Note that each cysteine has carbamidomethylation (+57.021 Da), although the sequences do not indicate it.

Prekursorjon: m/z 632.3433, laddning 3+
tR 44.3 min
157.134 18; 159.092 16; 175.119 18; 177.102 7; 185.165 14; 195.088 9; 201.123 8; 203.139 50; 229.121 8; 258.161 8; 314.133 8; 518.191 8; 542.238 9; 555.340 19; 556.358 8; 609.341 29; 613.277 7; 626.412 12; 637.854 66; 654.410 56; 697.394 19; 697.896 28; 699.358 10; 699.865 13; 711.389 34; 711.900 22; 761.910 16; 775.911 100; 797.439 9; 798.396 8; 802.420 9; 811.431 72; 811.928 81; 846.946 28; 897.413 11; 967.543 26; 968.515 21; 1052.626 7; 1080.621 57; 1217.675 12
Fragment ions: 159.09 Imm-W, 195.09 int HG, 203.14 y2, 314.13 int PSE, 555.34 b4, 609.34 b10++, 626.41 a5, 637.85 b11++, 654.41 b5, 711.39 b12++, 775.91 b13++, 802.42 b14-H2O++, 811.43 b14++, 811.93 b14++ 13C, 846.95 b15++, 967.54 b8, 1052.63 a9, 1080.62 b9, 1217.68 b10
Suggested sequence: RLVWVPSELHGFEAAAL (99%)
Mods: none
Monoisotopic mass: 1894.0101 Da
Precursor mass error: -1.1 ppm
Bond coverage: 10 of 16
Specificity: one end was not made by the enzyme

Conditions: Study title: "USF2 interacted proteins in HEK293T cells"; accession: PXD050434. organism=Homo sapiens. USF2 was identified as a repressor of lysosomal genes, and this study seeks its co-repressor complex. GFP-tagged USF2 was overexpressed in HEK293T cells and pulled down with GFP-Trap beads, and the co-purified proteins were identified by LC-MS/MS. Sample conditions: strain: HEK293T; material: cells; genotype: overexpression of GFP-USF2; treatment: GFP-Trap pull-down (bait GFP-USF2); extract: GFP-Trap eluate. Peptides were produced with trypsin as the protease. Peptides were fragmented with HCD and the spectra were recorded on Orbitrap Exploris 240.